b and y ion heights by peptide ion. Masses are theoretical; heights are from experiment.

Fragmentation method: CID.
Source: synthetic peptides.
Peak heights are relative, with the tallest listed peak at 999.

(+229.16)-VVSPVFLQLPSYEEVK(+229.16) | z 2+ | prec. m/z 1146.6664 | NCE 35
329.239 30 [b1]
376.276 90 [y1]
428.307 120 [b2]
475.344 70 [y2]
515.339 210 [b3]
604.387 70 [y3]
711.460 280 [b5]
733.429 80 [y4]
840.974 40 [y12^2+]
858.529 180 [b6]
896.493 50 [y5]
971.613 320 [b7]
1080.578 999 [y7]
1099.671 460 [b8]
1193.661 380 [y8]
1212.755 609 [b9]
1309.808 10 [b10]
1321.720 330 [y9]
1396.840 10 [b11]
1434.804 230 [y10]
1559.903 40 [b12]
1581.873 180 [y11]
1680.941 10 [y12]
1688.946 10 [b13]
1777.994 390 [y13]
1817.989 70 [b14]
1865.026 130 [y14]
1917.057 60 [b15]
1964.094 90 [y15]

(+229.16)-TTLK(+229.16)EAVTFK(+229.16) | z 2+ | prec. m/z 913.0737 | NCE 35
331.218 90 [b1]
376.276 500 [y1]
432.266 120 [b2]
516.329 60 [b5^2+]
523.344 410 [y2]
545.350 120 [b3]
551.847 130 [b6^2+]
601.381 150 [b7^2+]
624.392 999 [y3]
640.903 140 [y7^2+]
651.905 190 [b8^2+]
697.445 150 [y8^2+]
723.460 400 [y4]
725.440 120 [b9^2+]
747.968 460 [y9^2+]
794.497 769 [y5]
902.608 330 [b4]
923.540 330 [y6]
1031.650 689 [b5]
1102.687 450 [b6]
1201.756 969 [b7]
1280.798 360 [y7]
1302.803 350 [b8]
1393.882 170 [y8]
1449.872 330 [b9]
1494.930 200 [y9]

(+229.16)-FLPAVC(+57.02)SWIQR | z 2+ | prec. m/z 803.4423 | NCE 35
377.239 360 [b1]
416.262 10 [y3]
490.323 340 [b2]
558.785 10 [y9^2+]
587.375 20 [b3]
602.341 20 [y4]
615.327 10 [y10^2+]
658.413 80 [b4]
689.373 30 [y5]
757.481 110 [b5]
849.404 90 [y6]
917.512 40 [b6]
948.472 50 [y7]
1004.544 50 [b7]
1019.509 50 [y8]
1116.562 999 [y9]
1190.623 40 [b8]
1229.646 190 [y10]
1303.707 40 [b9]
1431.766 40 [b10]

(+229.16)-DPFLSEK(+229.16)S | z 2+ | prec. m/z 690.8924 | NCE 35
345.197 669 [b1]
442.250 10 [b2]
463.308 170 [y2]
518.797 30 [y7^2+]
589.318 100 [b3]
592.350 70 [y3]
638.371 380 [b7^2+]
679.382 190 [y4]
702.402 90 [b4]
789.434 50 [b5]
792.466 100 [y5]
918.477 120 [b6]
939.535 30 [y6]
1036.588 999 [y7]

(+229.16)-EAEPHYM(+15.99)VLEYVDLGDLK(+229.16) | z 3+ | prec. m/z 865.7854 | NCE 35
331.208 40 [y4^2+]
359.213 30 [b1]
376.276 350 [y1]
397.206 50 [b5^2+]
430.250 40 [b2]
478.737 80 [b6^2+]
489.360 350 [y2]
552.255 240 [b7^2+]
559.292 649 [b3]
576.329 100 [y8^2+]
601.789 480 [b8^2+]
604.387 250 [y3]
640.850 10 [y9^2+]
656.345 20 [b4]
658.331 340 [b9^2+]
661.408 759 [y4]
722.853 899 [b10^2+]
746.927 60 [y11^2+]
774.492 290 [y5]
793.404 160 [b5]
804.384 949 [b11^2+]
820.444 70 [y12^2+]
853.919 330 [b12^2+]
889.519 519 [y6]
911.432 999 [b13^2+]
956.468 30 [b6]
967.974 669 [b14^2+]
970.505 50 [y14^2+]
988.588 290 [y7]
996.485 270 [b15^2+]
1019.032 579 [y15^2+]
1053.998 420 [b16^2+]
1083.553 10 [y16^2+]
1103.503 20 [b7]
1110.540 380 [b17^2+]
1119.072 50 [y17^2+]
1151.651 240 [y8]
1280.694 140 [y9]
1393.778 60 [y10]
1444.698 20 [b10]
1492.846 30 [y11]